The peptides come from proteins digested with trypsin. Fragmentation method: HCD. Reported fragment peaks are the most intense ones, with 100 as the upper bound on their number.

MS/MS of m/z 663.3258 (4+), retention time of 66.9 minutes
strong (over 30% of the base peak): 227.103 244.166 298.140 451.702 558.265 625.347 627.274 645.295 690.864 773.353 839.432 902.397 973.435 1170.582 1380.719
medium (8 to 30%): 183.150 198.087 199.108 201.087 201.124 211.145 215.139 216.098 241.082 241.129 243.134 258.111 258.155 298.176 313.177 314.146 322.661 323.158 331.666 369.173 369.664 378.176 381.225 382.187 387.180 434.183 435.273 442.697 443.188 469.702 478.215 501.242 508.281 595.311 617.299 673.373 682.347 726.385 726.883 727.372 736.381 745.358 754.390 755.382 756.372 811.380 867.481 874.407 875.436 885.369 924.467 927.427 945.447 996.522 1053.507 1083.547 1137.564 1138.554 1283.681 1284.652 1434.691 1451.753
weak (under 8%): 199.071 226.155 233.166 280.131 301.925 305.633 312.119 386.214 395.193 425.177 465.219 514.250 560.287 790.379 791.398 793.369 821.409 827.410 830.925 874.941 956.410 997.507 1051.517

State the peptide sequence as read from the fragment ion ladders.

The uncharged mass of the precursor at m/z 663.3258 (4+) is 2649.274 Da.

y ladder, read from the C-terminal end, beginning with water plus a proton (19.018):
y2 244.166: +225.148 = a gap that fits K + P (order open)
y3 381.225: +137.059 = H
y5 625.347: +244.122 = a gap that fits F + P, or L/I + M (order open)
y6 754.390: +129.043 = E
y7 867.481: +113.091 = L/I
y8 996.522: +129.041 = E
y9 1083.547: +87.025 = S
y10 1170.582: +87.035 = S
y11 1283.681: +113.099 = L/I
y12 1380.719: +97.038 = P
y13 1451.753: +71.034 = A
Step from the final y ion to the whole peptide (MH+): 1198.53 = a gap, not read here

Here is the b series, read from the N-terminus and starting from a proton (1.007):
b2 258.155: +257.148 = a gap that fits E + K, or R + T (order open)
b3 386.214: +128.059 = Q
b4 501.242: +115.028 = D
b5 558.265: +57.023 = G
b6 645.295: +87.030 = S
b7 773.353: +128.058 = Q
b8 902.397: +129.044 = E
b9 973.435: +71.038 = A

Across the two ladders, b 973.435 to the complement of y 1451.753: 226.10 = a gap that fits E + P (order open)

These singly charged ions give only part of the sequence: {257.148}QDGSQEA{226.10}APLSSELE{244.122}H{225.148}. Each L may be isoleucine.

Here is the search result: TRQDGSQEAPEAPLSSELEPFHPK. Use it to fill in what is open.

Gap 257.148 -> TR (257.149)
Gap 226.10 -> PE (226.095)
Gap 244.122 -> PF (244.121)
Gap 225.148 -> PK (225.148)
Calculated mass 2649.267 Da; observed 2649.274 Da.

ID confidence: 99%
Fragment assignments:
y2: 244.17
y3: 381.23
y5: 625.35
y5(2+): 313.18
y6: 754.39
y7: 867.48
y8: 996.52
y9: 1083.55
y10: 1170.58
y11: 1283.68
y12: 1380.72
y12(2+): 690.86
y13: 1451.75
y13(2+): 726.39
y15(2+): 839.43
y16(2+): 874.94
b2: 258.16
b3: 386.21
b4: 501.24
b5: 558.27
b6: 645.30
b7: 773.35
b7(2+): 387.18
b8: 902.40
b8(2+): 451.70
b9: 973.44
y2-H2O: 226.16
y6-H2O: 736.38
y12-NH3(2+): 682.35
y15-NH3(2+): 830.93
b2-NH3: 241.13
b6-H2O(2+): 314.15
b7-H2O(2+): 378.18
b8-NH3: 885.37
b8-H2O(2+): 442.70
b8-NH3(2+): 443.19
b9-NH3: 956.41
b9-H2O(2+): 478.22
a6: 617.30
a7: 745.36
a8: 874.41
int. PL-CO: 183.15
int. SQ-H2O: 198.09
int. PE-CO: 199.11
int. EA: 201.09
int. LS: 201.12
int. PL: 211.15
int. EL-CO: 215.14
int. SQ: 216.10
int. PE: 227.10
int. EL: 243.13
int. QE: 258.11
int. EAP-H2O: 280.13
int. EAP: 298.14
int. PLS: 298.18
int. PFH: 382.19
int. PEAP: 395.19
int. PEAPL: 508.28
int. PLSSE: 514.25
int. PEAPLS: 595.31
y13(2+) isotope: 726.88
y16(2+) isotope: 875.44